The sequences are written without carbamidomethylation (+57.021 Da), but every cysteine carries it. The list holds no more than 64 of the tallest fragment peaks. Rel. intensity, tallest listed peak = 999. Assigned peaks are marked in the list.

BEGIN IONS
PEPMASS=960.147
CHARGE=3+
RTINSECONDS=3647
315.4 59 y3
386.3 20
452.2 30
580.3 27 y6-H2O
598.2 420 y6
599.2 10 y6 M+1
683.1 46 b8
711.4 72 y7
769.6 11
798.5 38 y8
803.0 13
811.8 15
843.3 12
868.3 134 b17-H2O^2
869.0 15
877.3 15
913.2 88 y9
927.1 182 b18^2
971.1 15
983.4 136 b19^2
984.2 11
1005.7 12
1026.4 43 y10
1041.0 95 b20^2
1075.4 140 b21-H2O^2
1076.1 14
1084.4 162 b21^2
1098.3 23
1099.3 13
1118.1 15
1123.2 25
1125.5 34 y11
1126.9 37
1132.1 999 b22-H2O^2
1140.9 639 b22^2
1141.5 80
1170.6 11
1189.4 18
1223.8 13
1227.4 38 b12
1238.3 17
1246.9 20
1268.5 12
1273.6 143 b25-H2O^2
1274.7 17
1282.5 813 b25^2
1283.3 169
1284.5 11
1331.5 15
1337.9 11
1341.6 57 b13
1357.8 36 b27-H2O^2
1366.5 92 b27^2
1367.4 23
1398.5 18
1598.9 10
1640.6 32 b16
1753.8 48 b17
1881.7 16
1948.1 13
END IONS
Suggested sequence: AGGLGDVICQQQNPTTIVIDSLPDAPAQ
Confidence: 99%
Alternatives: none found
Calculated mass: 2877.4178 Da
Backbone bonds with an ion: 12 of 27
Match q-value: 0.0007
Precursor neutral mass: 2877.419 Da
Peptide ends: one end was not made by the enzyme
Order taken from the database: A1-I8, C9-Q12, P14-T16, P23-A25, P26-A27

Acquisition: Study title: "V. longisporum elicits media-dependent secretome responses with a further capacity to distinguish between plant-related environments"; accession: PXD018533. The origin of the sample is Verticillium longisporum. Conditions of this sample: strain: Vl43; material: culture supernatant (exoproteome); medium: simulated xylem medium; time: 4 days in test medium after 4 days pre-culture. Peptides were produced with trypsin as the protease. Acquisition details: instrument LTQ Orbitrap Velos, fragmentation CID. Expect fragment mass errors of up to 0.5 m/z.